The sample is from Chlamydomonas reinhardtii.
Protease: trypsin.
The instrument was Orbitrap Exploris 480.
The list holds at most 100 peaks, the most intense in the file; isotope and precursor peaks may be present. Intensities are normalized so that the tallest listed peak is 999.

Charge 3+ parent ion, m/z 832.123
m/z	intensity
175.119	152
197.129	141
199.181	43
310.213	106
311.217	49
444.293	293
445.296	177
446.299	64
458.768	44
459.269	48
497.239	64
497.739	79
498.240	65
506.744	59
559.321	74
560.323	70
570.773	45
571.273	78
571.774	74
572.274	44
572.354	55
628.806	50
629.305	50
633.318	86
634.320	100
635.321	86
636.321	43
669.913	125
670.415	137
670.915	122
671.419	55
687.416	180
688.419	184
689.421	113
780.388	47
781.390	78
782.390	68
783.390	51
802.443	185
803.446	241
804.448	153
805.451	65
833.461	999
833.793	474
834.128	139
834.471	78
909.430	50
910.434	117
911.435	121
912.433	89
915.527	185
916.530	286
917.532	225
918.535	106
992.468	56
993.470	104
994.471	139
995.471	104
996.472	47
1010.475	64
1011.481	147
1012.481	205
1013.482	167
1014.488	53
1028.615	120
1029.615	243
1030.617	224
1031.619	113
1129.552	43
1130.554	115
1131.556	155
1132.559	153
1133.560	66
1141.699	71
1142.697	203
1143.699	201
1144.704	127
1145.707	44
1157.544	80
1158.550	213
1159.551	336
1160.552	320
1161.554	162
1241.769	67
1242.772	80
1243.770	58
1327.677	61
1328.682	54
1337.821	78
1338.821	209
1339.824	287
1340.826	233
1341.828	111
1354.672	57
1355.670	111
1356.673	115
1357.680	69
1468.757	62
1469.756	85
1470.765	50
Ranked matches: {"RMPTFFETFPVLLLDKDGIVR": "99%"}
Modifications: none
Chemical formula: C117H184N28O30S
Calculated monoisotopic mass: 2493.3454 Da
Share of listed intensity explained: 17%
Backbone bonds with an ion: 13 of 20
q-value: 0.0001
Species: Chlamydomonas reinhardtii
Observed mass: 2493.347 Da
Marked peaks: 175.119 y(1); 444.293 y(4); 559.321 y(5); 687.416 y(6); 802.443 y(7); 915.527 y(8); 1028.615 y(9); 1141.699 y(10); 1337.821 y(12); 633.318 b(5); 780.388 b(6); 909.430 b(7); 1010.475 b(8); 1157.544 b(9); 992.468 b(8)-H2O; 1129.552 a(9); 310.213 int PVL; 311.217 int PVL M+1; 445.296 y(4) M+1; 446.299 y(4) M+2